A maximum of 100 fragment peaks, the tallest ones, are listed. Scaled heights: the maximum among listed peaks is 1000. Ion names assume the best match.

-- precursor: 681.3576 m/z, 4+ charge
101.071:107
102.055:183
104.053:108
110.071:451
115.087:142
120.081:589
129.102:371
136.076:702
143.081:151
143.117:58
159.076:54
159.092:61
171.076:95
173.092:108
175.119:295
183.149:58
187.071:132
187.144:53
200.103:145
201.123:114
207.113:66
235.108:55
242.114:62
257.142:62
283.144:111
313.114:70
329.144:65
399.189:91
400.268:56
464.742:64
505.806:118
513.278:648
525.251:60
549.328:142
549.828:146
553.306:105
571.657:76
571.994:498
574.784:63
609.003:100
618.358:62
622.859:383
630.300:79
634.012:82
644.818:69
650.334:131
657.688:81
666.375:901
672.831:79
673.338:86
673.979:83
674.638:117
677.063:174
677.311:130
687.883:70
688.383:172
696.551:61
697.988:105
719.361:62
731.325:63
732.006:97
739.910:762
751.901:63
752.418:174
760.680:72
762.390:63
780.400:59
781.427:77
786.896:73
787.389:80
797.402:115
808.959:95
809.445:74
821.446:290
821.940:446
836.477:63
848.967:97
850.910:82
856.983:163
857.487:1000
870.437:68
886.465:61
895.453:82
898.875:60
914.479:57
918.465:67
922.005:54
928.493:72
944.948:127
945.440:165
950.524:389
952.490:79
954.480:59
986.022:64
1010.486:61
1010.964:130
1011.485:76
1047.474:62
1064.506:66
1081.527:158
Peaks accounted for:
  175.12 y1 +R
  505.81 y9++
  549.33 y10++ +S
  622.86 y11++ +F
  666.38 y12++ +S
  739.91 y13++ +F
  821.45 y14++ +Y
  914.48 y16++ +GE
  618.36 b6
  781.43 b7 +Y
  895.45 b8 +N
  952.49 b9 +G
  1081.53 b10 +E
  1064.51 b10-NH3
  731.33 b13-NH3++
  102.06 E immonium
  120.08 F immonium
  136.08 Y immonium
  549.83 y10++ isotope
Best hit: YGVKGLYNGEYFSFSPAALRVLDR [fairly high]
PTMs: none
Calculated mass: 2721.3915 Da
Bonds covered: 11 of 23
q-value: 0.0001
Source protein: Phospholipid/glycerol acyltransferase (Amuc_0593, B2UPF3)
Order taken from the database: Y1-L6, P16-D23

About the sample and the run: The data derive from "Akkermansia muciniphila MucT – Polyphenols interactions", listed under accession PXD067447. Organism: Akkermansia muciniphila ATCC BAA-835. Proteolytic enzyme: trypsin. Data were collected with HCD fragmentation on Orbitrap Exploris 480.